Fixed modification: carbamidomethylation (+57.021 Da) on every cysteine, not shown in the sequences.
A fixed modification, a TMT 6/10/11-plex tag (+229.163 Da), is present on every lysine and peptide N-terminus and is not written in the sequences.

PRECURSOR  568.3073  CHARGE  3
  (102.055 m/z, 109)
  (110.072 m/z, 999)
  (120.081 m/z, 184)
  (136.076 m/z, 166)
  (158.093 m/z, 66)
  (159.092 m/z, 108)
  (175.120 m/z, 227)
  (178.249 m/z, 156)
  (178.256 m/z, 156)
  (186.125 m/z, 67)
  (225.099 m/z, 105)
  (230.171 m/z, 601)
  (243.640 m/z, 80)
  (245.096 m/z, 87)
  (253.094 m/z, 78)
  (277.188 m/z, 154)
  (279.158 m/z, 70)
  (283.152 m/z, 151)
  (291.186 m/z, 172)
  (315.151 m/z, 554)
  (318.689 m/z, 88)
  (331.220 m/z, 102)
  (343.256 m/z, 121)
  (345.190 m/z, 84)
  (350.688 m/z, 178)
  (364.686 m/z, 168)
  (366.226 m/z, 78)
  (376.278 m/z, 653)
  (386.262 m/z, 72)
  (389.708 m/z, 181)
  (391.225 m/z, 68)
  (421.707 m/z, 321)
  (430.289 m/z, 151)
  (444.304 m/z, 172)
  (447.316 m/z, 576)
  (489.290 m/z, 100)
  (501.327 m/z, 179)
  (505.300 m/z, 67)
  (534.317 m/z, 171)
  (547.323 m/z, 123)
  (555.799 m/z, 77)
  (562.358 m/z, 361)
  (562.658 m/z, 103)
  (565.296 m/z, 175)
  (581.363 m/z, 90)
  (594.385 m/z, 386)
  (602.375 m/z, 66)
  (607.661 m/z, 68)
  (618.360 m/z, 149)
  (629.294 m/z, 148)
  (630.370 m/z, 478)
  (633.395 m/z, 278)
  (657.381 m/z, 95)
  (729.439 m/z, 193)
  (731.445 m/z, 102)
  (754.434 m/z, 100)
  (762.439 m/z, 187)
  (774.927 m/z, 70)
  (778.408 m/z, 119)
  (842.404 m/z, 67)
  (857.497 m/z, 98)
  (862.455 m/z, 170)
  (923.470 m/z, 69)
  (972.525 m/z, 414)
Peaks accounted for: 376.278 -> y(1) +K; 562.358 -> y(2) +W; 633.395 -> y(3) +A; 762.439 -> y(4) +E; 629.294 -> b(3) +M[Oxidation]HD; 315.151 -> b(3)++; 364.686 -> b(4)++ +V; 842.404 -> b(5) +N; 421.707 -> b(5)++; 565.296 -> b(3)-CH4SO; 778.408 -> b(5)-CH4SO; 923.470 -> b(6)-H2O; 102.055 -> imm. E; 110.072 -> imm. H; 159.092 -> imm. W; 230.171 -> whole tag
Best hit: M[Oxidation]HDVNVEAWK, very likely
Mods: oxidation on M1
Elemental formula: C70[13C]8H121N17[15N]2O21S
Theoretical neutral mass: 1701.8914 Da
Bond coverage: 7 of 9
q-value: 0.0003
Organism: Desulfitobacterium hafniense
Precursor neutral mass: 1701.900 Da
Order not fixed by the main ion series: M1-D3

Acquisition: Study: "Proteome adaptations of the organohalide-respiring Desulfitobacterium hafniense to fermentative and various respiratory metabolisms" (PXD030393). The sample analysed here came from Desulfitobacterium hafniense DCB-2. Sample details: strain: DCB-2; material: cells; extract: OFF-Gel peptide fraction; fraction: 05. Digestion of the proteins employed trypsin. How were the spectra acquired? On Orbitrap Fusion Lumos, using HCD.